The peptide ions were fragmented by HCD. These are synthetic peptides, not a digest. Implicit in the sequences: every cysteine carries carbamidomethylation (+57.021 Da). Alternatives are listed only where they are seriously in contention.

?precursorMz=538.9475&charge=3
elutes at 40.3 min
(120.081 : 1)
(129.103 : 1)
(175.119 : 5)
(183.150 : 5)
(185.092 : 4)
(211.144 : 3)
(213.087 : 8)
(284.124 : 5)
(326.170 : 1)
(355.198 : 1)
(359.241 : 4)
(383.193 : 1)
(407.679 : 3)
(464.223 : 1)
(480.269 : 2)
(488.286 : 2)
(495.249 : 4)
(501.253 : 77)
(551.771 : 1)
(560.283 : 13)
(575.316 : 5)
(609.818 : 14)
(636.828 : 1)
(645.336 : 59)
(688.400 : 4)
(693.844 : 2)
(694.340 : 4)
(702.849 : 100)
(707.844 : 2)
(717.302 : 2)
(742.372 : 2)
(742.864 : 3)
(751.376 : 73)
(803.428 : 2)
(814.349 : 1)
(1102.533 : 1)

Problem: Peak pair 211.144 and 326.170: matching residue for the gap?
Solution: The separation is 115.026, consistent with aspartate (D) at residue mass 115.027.

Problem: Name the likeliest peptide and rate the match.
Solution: LPDAVCRDLSEALR
Reliability: almost certain
Other possibilities: none found

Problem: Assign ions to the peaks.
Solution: 175.119 y1 +R, 359.241 y3 +AL, 488.286 y4 +E, 575.316 y5 +S, 688.400 y6 +L, 803.428 y7 +D, 480.269 y8(2+) +R, 560.283 y9(2+) +C, 609.818 y10(2+) +V, 645.336 y11(2+) +A, 702.849 y12(2+) +D, 751.376 y13(2+) +P, 501.253 y13(3+), 211.144 b2 +LP, 326.170 b3 +D, 464.223 b8(2+), 1102.533 y9-NH3, 551.771 y9-NH3(2+), 636.828 y11-NH3(2+), 693.844 y12-H2O(2+), 694.340 y12-NH3(2+), 742.372 y13-H2O(2+), 742.864 y13-NH3(2+), 183.150 a2, 185.092 int. PD-CO, 213.087 int. PD, 284.124 int. PDA, 383.193 int. PDAV